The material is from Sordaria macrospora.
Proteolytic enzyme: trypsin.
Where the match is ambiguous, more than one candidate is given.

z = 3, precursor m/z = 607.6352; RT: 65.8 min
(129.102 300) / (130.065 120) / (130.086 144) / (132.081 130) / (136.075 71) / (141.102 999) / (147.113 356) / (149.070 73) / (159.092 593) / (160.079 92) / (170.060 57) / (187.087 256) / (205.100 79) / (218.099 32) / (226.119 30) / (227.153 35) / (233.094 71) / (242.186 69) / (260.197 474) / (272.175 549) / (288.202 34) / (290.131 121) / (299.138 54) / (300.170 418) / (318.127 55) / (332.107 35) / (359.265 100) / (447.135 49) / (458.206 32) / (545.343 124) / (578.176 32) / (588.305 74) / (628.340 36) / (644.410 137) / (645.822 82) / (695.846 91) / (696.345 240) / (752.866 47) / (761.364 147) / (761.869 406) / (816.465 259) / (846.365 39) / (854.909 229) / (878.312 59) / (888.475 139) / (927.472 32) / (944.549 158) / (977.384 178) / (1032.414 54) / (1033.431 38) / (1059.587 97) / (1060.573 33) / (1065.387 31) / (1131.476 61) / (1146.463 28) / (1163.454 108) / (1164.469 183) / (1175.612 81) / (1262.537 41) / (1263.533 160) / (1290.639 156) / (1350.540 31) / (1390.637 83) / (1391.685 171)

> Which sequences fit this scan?
IWMTDDDKGDVWVLK, 0.98

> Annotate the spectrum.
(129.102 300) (y1-18) / (130.065 120) (?) / (130.086 144) (y1-17) / (132.081 130) (?) / (136.075 71) (?) / (141.102 999) (?) / (147.113 356) (y1) / (149.070 73) (?) / (159.092 593) (immonium W) / (160.079 92) (?) / (170.060 57) (?) / (187.087 256) (?) / (205.100 79) (?) / (218.099 32) (?) / (226.119 30) (?) / (227.153 35) (?) / (233.094 71) (?) / (242.186 69) (y2-18) / (260.197 474) (y2) / (272.175 549) (a2) / (288.202 34) (?) / (290.131 121) (?) / (299.138 54) (?) / (300.170 418) (b2) / (318.127 55) (?) / (332.107 35) (int. TDD) / (359.265 100) (y3) / (447.135 49) (int. TDDD) / (458.206 32) (int. GDVW) / (545.343 124) (y4) / (578.176 32) (?) / (588.305 74) (?) / (628.340 36) (?) / (644.410 137) (y5) / (645.822 82) (?) / (695.846 91) (y12^2+) / (696.345 240) (?) / (752.866 47) (?) / (761.364 147) (y13^2+) / (761.869 406) (?) / (816.465 259) (y7) / (846.365 39) (?) / (854.909 229) (?) / (878.312 59) (?) / (888.475 139) (?) / (927.472 32) (?) / (944.549 158) (y8) / (977.384 178) (?) / (1032.414 54) (?) / (1033.431 38) (?) / (1059.587 97) (y9) / (1060.573 33) (?) / (1065.387 31) (?) / (1131.476 61) (?) / (1146.463 28) (?) / (1163.454 108) (?) / (1164.469 183) (?) / (1175.612 81) (?) / (1262.537 41) (?) / (1263.533 160) (?) / (1290.639 156) (?) / (1350.540 31) (?) / (1390.637 83) (?) / (1391.685 171) (?)